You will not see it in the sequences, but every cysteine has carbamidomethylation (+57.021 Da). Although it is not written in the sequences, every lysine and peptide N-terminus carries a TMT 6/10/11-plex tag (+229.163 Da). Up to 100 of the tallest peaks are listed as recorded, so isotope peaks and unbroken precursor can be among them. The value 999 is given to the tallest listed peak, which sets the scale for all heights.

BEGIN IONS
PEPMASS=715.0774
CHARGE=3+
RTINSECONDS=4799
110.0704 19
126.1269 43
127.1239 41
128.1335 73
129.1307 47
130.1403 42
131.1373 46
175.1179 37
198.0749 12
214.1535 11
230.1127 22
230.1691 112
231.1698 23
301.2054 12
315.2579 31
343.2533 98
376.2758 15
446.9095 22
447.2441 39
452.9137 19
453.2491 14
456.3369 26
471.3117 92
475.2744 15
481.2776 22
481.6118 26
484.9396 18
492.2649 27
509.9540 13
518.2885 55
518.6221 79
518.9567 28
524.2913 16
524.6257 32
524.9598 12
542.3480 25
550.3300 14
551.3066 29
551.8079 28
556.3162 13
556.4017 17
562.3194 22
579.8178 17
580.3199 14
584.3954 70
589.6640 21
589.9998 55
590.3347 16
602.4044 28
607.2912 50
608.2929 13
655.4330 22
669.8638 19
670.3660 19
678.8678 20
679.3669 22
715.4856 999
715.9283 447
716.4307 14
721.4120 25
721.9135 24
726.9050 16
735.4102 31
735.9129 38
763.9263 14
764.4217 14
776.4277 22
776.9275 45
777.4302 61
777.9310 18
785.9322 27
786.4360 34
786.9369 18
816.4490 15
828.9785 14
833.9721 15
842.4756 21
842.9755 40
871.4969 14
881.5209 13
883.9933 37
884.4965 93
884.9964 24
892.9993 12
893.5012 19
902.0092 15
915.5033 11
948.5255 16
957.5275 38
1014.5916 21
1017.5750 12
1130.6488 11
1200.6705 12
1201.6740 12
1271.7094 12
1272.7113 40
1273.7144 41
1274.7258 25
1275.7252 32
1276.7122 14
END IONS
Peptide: FDDHKGPTITLTQIV
Posterior probability: 0.99
Also possible: n/a
Modifications: only the fixed ones; Theoretical neutral mass: 2142.2090 Da; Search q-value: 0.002; Taxon: Mus musculus; Measured neutral mass: 2142.210 Da; Order not fixed by the main ion series: H4-K5, P7-T8, Q13-V15
Peak labels:
m/z 110.0704: imm. H
m/z 126.1269: reporter ion
m/z 127.1239: reporter ion
m/z 128.1335: reporter ion
m/z 129.1307: reporter ion
m/z 130.1403: reporter ion
m/z 131.1373: reporter ion
m/z 230.1691: tag ion
m/z 231.1698: tag ion M+1
m/z 492.2649: b2
m/z 551.3066: b5++
m/z 551.8079: b5++ M+1
m/z 579.8178: b6++
m/z 580.3199: b6++ M+1
m/z 589.6640: y14+++
m/z 607.2912: b3
m/z 608.2929: b3 M+1
m/z 669.8638: b8-H2O++
m/z 670.3660: b8-H2O++ M+1
m/z 678.8678: b8++
m/z 679.3669: b8++ M+1
m/z 735.4102: b9++
m/z 735.9129: b9++ M+1
m/z 776.9275: b10-H2O++
m/z 777.4302: b10-H2O++ M+1
m/z 777.9310: b10-H2O++ M+2
m/z 785.9322: b10++
m/z 786.4360: b10++ M+1
m/z 786.9369: b10++ M+2
m/z 842.4756: b11++
m/z 842.9755: b11++ M+1
m/z 883.9933: y14++
m/z 892.9993: b12++
m/z 893.5012: b12++ M+1
Further peaks fit a co-eluting peptide: ALQIPEVYLR, charge 2, m/z 715.93; its peaks: y1 175.1179, b3 542.3480, y4 550.3300, b4 655.4330, y6 776.4277, y8 1017.5750, y9 1130.6488

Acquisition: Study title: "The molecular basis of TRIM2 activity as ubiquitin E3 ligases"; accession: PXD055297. The study covers Homo sapiens and Mus musculus. Experimental condition: method: TMT isobaric labelling, high pH reversed-phase fractionation, nanoLC-MS/MS DDA; fraction: fraction 3. Peptides were generated by digestion with trypsin. Precursor fragmentation: HCD.